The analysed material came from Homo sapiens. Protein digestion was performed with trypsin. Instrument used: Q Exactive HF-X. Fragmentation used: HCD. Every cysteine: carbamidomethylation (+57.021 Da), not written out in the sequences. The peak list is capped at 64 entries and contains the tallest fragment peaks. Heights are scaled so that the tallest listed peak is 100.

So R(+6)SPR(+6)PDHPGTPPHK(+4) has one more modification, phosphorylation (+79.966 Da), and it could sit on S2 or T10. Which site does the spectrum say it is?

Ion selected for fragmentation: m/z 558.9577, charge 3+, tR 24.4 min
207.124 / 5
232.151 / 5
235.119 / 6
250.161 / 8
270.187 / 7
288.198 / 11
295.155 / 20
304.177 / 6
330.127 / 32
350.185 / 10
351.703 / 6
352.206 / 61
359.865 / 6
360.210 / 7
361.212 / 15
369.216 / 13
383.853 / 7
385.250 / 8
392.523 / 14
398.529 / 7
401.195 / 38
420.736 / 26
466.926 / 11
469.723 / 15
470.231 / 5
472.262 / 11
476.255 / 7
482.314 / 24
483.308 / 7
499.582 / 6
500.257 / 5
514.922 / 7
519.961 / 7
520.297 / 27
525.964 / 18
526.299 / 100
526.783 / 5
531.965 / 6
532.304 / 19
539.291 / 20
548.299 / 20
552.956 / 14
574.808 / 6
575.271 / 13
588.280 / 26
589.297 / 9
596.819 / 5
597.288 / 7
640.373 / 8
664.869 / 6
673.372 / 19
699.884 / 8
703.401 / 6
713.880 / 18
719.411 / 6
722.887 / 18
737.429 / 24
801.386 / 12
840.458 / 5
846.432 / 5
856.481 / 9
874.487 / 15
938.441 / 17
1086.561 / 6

Take b2 at 330.127, b6++ at 401.195 and y7 at 737.429: this evidence fits S2 and not T10. Position of the modification: S2. Written out: R(+6)S(ph)PR(+6)PDHPGTPPHK(+4).

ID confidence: almost certain, 99%
Labelled peaks: 207.124 [HP-CO internal] | 232.151 [b2-H3PO4] | 235.119 [HP internal] | 270.187 [y2-H2O] | 288.198 [y2] | 295.155 [b4++] | 330.127 [b2] | 352.206 [b6-H3PO4++] | 360.210 [y7-H2O++] | 369.216 [y7++] | 385.250 [y3] | 401.195 [b6++] | 420.736 [b7-H3PO4++] | 469.723 [b7++] | 472.262 [PR(+6)PD internal] | 526.299 [p-H3PO4+++] | 548.299 [b10-H3PO4++] | 552.956 [p-H2O+++] | 588.280 [b10-H2O++] | 589.297 [b4] | 596.819 [b11-H3PO4++] | 597.288 [b10++] | 640.373 [y6] | 664.869 [y12-NH3++] | 673.372 [y12++] | 703.401 [b6-H3PO4] | 713.880 [b13-H3PO4++] | 719.411 [y7-H2O] | 737.429 [y7] | 801.386 [b6] | 840.458 [b7-H3PO4] | 856.481 [y8-H2O] | 874.487 [y8] | 938.441 [b7] | 1086.561 [y10]